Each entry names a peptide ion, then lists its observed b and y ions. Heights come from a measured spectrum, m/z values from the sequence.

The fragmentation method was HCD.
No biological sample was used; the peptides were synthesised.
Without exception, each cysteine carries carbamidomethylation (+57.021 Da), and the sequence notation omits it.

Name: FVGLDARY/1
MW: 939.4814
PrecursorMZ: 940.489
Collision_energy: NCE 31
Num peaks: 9
182.081 3 y(1)
247.144 17 b(2)
304.166 13 b(3)
338.182 3 y(2)
409.219 100 y(3)
524.246 3 y(4)
532.277 5 b(5)
694.352 2 y(6)
759.415 9 b(7)

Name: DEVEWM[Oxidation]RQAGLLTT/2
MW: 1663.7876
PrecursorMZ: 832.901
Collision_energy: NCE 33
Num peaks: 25
120.066 12 y(1)
221.113 57 y(2)
245.077 100 b(2)
334.197 6 y(3)
344.145 32 b(3)
473.188 18 b(4)
481.705 2 b(7)^2
545.735 9 b(8)^2
581.253 17 b(9)^2
609.764 39 b(10)^2
659.267 5 b(5)
666.306 10 b(11)^2
722.848 2 b(12)^2
773.372 3 b(13)^2
806.303 2 b(6)
859.500 13 y(8)
962.404 7 b(7)
1006.535 8 y(9)
1090.462 9 b(8)
1161.499 16 b(9)
1192.614 9 y(10)
1218.521 43 b(10)
1321.657 6 y(11)
1331.605 41 b(11)
1444.689 9 b(12)

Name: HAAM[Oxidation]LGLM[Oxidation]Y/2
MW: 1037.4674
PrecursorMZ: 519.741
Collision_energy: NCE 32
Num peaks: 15
182.081 34 y(1)
209.103 17 b(2)
214.092 3 b(4)^2
270.634 13 b(5)^2
280.140 7 b(3)
299.144 52 b(6)^2
329.117 38 y(2)
355.686 7 b(7)^2
427.176 24 b(4)
429.204 2 b(8)^2
442.201 2 y(3)
540.260 13 b(5)
597.281 88 b(6)
710.365 100 b(7)
857.401 11 b(8)

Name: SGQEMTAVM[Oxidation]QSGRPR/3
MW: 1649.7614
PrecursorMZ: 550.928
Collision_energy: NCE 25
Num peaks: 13
145.061 10 b(2)
273.119 14 b(3)
402.162 13 b(4)
424.214 6 y(7)^2
473.748 12 y(8)^2
509.267 24 y(9)^2
533.202 3 b(5)
559.790 67 y(10)^2
625.311 69 y(11)^2
689.832 100 y(12)^2
705.287 14 b(7)
753.861 14 y(13)^2
782.372 7 y(14)^2

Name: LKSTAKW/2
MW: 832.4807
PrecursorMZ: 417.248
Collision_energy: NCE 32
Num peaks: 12
205.097 28 y(1)
242.186 20 b(2)
329.218 5 b(3)
333.192 46 y(2)
360.706 29 y(6)^2
404.229 18 y(3)
430.266 1 b(4)
501.303 6 b(5)
505.277 11 y(4)
592.309 100 y(5)
629.398 5 b(6)
720.404 29 y(6)

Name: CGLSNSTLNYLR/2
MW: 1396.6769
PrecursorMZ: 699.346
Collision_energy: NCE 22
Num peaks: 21
175.119 26 y(1)
218.059 41 b(2)
288.203 19 y(2)
331.143 91 b(3)
418.175 26 b(4)
451.266 20 y(3)
532.218 14 b(5)
534.278 3 y(9)^2
565.309 39 y(4)
590.820 10 y(10)^2
619.250 7 b(6)
678.393 29 y(5)
720.298 5 b(7)
779.441 43 y(6)
833.382 4 b(8)
866.473 40 y(7)
980.516 50 y(8)
1067.548 100 y(9)
1110.488 7 b(10)
1180.632 13 y(10)
1223.573 4 b(11)

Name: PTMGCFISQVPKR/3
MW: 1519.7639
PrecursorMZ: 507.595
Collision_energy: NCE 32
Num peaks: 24
175.119 23 y(1)
199.108 12 b(2)
200.637 6 y(3)^2
303.214 1 y(2)
357.716 9 y(6)^2
387.170 1 b(4)
400.267 73 y(3)
414.259 2 y(7)^2
487.793 2 y(8)^2
499.335 27 y(4)
547.200 23 b(5)
567.808 5 y(9)^2
596.319 18 y(10)^2
627.394 24 y(5)
661.839 14 y(11)^2
694.269 26 b(6)
712.363 14 y(12)^2
714.426 100 y(6)
807.353 6 b(7)
827.510 25 y(7)
974.578 13 y(8)
1022.443 4 b(9)
1134.609 1 y(9)
1191.630 10 y(10)

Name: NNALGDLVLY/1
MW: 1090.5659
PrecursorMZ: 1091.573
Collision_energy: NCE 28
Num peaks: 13
229.093 40 b(2)
295.165 7 y(2)
300.130 100 b(3)
394.234 2 y(3)
413.214 52 b(4)
470.236 9 b(5)
585.263 70 b(6)
679.366 1 y(6)
698.347 80 b(7)
792.450 7 y(7)
797.415 94 b(8)
863.487 2 y(8)
910.499 22 b(9)